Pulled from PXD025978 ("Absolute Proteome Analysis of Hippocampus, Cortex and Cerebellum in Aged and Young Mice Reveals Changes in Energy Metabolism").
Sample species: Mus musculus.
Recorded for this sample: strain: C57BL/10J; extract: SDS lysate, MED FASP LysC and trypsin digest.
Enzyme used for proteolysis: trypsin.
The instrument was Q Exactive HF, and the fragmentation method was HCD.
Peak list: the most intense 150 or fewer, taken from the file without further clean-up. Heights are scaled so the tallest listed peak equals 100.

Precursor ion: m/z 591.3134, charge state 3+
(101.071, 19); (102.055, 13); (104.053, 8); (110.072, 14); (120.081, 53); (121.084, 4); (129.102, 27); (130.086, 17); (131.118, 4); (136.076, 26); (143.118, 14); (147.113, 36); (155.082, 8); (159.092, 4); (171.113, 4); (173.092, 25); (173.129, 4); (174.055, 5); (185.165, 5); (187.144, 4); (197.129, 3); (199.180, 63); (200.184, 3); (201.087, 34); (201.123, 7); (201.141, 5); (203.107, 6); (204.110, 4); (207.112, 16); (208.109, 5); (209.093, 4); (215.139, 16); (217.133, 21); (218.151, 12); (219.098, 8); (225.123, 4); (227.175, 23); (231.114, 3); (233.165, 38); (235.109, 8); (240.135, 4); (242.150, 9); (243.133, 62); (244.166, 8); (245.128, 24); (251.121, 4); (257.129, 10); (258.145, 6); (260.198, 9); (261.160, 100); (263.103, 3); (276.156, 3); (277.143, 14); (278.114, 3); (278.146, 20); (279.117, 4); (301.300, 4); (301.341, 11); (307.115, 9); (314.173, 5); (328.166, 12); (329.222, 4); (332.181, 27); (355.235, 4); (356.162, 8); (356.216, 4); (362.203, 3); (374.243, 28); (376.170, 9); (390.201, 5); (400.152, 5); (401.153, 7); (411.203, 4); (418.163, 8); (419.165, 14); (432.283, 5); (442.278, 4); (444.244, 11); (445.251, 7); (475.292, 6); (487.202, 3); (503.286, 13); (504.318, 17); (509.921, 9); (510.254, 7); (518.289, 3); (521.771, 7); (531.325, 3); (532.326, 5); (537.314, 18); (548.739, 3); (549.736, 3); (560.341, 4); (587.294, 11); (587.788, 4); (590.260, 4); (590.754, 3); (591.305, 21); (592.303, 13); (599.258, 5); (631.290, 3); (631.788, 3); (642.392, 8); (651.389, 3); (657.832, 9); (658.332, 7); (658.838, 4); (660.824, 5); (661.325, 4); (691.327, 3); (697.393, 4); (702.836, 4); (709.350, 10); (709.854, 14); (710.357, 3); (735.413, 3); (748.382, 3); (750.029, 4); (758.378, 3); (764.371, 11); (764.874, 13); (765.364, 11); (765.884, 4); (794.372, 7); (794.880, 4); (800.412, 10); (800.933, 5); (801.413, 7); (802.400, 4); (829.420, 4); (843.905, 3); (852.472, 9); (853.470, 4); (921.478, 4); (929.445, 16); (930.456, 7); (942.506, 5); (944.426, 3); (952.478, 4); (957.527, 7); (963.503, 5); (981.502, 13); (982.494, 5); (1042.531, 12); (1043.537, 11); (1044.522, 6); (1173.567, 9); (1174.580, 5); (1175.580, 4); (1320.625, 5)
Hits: {"IIQPFMLECHQTIAK": "99%"}
PTMs: none; Monoisotopic mass: 1770.9161 Da; Precursor mass error: +1.3 ppm; Matched intensity: 32%; Cleavages seen: 12 of 14; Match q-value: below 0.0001; Precursor neutral mass: 1770.918 Da; Order taken from the database: T12-I13
Marked peaks: 101.07 (immonium Q), 102.06 (immonium E), 104.05 (immonium M), 110.07 (immonium H), 120.08 (immonium F), 121.08 (immonium F M+1), 129.10 (y1-H2O+), 130.09 (y1-NH3+), 147.11 (y1+), 199.18 (a2+), 200.18 (a2+ M+1), 201.12 (y2-NH3+), 218.15 (y2+), 227.18 (b2+), 355.24 (b3+), 376.17 (internal PFM), 432.28 (y4+), 521.77 (y9++), 560.34 (y5+), 587.29 (y10++), 660.82 (y11++), 661.33 (y11++ M+1), 697.39 (y6+), 709.35 (y12++), 709.85 (y12++ M+1), 710.36 (y12++ M+2), 764.37 (y13-H2O++), 764.87 (y13-NH3++), 800.41 (y7+), 801.41 (y7+ M+1), 929.45 (y8+), 930.46 (y8+ M+1), 1042.53 (y9+), 1043.54 (y9+ M+1), 1173.57 (y10+), 1174.58 (y10+ M+1), 1175.58 (y10+ M+2), 1320.63 (y11+)